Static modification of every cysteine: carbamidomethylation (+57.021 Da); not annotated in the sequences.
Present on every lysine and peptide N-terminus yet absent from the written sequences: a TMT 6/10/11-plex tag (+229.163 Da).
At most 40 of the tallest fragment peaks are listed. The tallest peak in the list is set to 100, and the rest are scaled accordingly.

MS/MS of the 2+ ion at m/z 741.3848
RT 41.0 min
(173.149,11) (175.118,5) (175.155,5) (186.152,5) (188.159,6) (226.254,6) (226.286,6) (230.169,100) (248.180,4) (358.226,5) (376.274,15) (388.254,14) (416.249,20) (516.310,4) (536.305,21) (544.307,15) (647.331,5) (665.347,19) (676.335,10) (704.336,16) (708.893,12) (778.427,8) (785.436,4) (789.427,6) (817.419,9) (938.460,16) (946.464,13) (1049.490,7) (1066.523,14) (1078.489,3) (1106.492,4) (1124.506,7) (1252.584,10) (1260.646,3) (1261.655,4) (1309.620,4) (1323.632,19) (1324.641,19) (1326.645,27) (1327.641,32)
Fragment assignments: 376.274 y1, 536.305 y2, 665.347 y3, 778.427 y4, 938.460 y5, 1066.523 y6, 416.249 b1, 544.307 b2, 704.336 b3, 817.419 b4, 946.464 b5, 1106.492 b6, 647.331 y3-H2O, 1049.490 y6-NH3, 388.254 a1, 516.310 a2, 676.335 a3, 789.427 a4, 230.169 whole tag
Proposed peptide: WQCIECK
Certainty: very high
Also possible: none found
PTMs: only the fixed ones | Elemental formula: C59[13C]8H106N14[15N]2O17S2 | Theoretical neutral mass: 1480.7572 Da | Explained intensity: 61% | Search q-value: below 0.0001 | Order taken from the database: none

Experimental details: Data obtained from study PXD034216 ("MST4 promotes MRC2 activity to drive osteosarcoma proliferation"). organism=Homo sapiens. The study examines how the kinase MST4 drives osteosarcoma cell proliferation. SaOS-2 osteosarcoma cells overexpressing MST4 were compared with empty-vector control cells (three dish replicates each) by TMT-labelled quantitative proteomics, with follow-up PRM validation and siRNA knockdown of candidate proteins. Conditions of this sample: strain: SaOS-2; material: osteosarcoma cells; tmt mix: MST4 overexpression and empty vector control, three replicates each. The protease here was trypsin. The measurements used Orbitrap Fusion as the mass spectrometer and HCD for fragmentation.